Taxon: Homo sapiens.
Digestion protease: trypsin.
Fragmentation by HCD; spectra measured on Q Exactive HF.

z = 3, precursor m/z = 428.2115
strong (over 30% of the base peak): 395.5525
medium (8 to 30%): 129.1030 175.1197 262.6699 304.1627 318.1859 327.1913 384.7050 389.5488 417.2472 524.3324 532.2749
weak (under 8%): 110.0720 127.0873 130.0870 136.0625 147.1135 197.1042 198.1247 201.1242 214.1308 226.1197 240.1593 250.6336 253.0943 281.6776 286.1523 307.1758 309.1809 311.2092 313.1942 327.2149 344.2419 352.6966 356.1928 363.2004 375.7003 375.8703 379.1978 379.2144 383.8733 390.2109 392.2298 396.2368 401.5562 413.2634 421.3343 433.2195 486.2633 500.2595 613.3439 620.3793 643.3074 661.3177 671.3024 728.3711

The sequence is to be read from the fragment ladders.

A neutral mass of 1281.613 Da follows from the precursor at m/z 428.2115 with charge 3+.

Take water plus a proton (19.018) as the start and read the y series from the C-terminus:
y1 175.1197: +156.1019 = R
y2 304.1627: +129.0430 = E
y3 417.2472: +113.0845 = L/I
y4 532.2749: +115.0277 = D
y5 661.3177: +129.0428 = E
Remainder from the last y ion to MH+: 621.30 = residues left unassigned

b series, reading in from the N-terminus, initial value a proton (1.007):
b2 214.1308: +213.1235 = perhaps G + R, or N + V (order unknown)
b3 327.2149: +113.0841 = L/I

Across the two ladders, b 327.2149 to the complement of y 661.3177: 295.09 = residues left unassigned

What the steps support is <gap 213.1235>L<gap 295.09>EDLER; they leave the rest open. Each L may be isoleucine.

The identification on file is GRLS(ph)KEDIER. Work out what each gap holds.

- GR: calculated 213.123, observed 213.1235
- S(ph)K: calculated 295.093, observed 295.09
Peptide mass: 1281.608 Da (calculated).

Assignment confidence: 99%
Explained peaks:
y1	175.1197
y2	304.1627
y3	417.2472
y4	532.2749
y5	661.3177
b2	214.1308
b3	327.2149
y2-H2O	286.1523
y5-H2O	643.3074
y8-H3PO4²⁺	486.2633
b2-NH3	197.1042
b4-H3PO4	396.2368
b5-H3PO4	524.3324
b5-H3PO4²⁺	262.6699
b6-H3PO4²⁺	327.1913
b7-H3PO4²⁺	384.7050
precursor-H3PO4³⁺	395.5525
Further peaks fit a co-eluting peptide: SKEEQELHDIHSTR (4+), giving y3 363.2004, y4 500.2595, y5 613.3439, y6 728.3711